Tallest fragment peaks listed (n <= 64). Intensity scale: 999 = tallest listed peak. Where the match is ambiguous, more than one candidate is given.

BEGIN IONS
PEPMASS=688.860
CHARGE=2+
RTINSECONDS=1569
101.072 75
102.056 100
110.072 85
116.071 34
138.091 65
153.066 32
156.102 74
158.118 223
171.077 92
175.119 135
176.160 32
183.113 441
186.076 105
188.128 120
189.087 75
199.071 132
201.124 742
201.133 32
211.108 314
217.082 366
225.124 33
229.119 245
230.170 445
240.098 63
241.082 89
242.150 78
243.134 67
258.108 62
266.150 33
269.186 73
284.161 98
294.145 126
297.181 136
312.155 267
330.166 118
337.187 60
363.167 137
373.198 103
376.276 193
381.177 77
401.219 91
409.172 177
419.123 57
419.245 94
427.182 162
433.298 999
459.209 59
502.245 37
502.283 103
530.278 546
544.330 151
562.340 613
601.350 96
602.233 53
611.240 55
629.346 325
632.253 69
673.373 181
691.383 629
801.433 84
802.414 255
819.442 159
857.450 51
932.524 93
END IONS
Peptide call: EVTDLQEEGK[TMT6plex] (prob. 99%)
Modified residues: a TMT 6/10/11-plex tag on K10 | Formula: C55[13C]4H98N13[15N]O23 | Calculated monoisotopic mass: 1375.7034 Da | Matched intensity: 61% | Backbone bonds with an ion: 8 of 9 | Protein: Beta-parvin (Parvb, Q9ES46) | Species: Mus musculus | Measured neutral mass: 1375.705 Da
Fragment assignments: 101.072: imm Q; 102.056: a1; 189.087: int. TD-CO; 199.071: int. TD-H2O; 201.124: a2; 211.108: b2-H2O; 217.082: int. TD; 229.119: b2; 230.170: whole tag; 240.098: int. QE-H2O; 242.150: int. LQ; 258.108: int. QE; 312.155: b3-H2O; 330.166: b3; 376.276: y1; 401.219: y5-H2O++; 427.182: b4-H2O; 433.298: y2; 544.330: y3-H2O; 562.340: y3; 673.373: y4-H2O; 691.383: y4; 801.433: y5-H2O; 802.414: y5-NH3; 819.442: y5; 932.524: y6

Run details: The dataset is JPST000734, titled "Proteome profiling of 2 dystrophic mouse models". The sample was sourced from Mus musculus. Recorded for this sample: strain: C57BL/6 background; material: tibialis anterior muscle; health: mixed: healthy and Duchenne muscular dystrophy models; time: 80 weeks of age; multiplexed genotypes: wild type, mdx, mdx52 (3 mice each); fraction: IEF fraction 12. The sample was digested using trypsin. Run on Q Exactive, fragmented with HCD.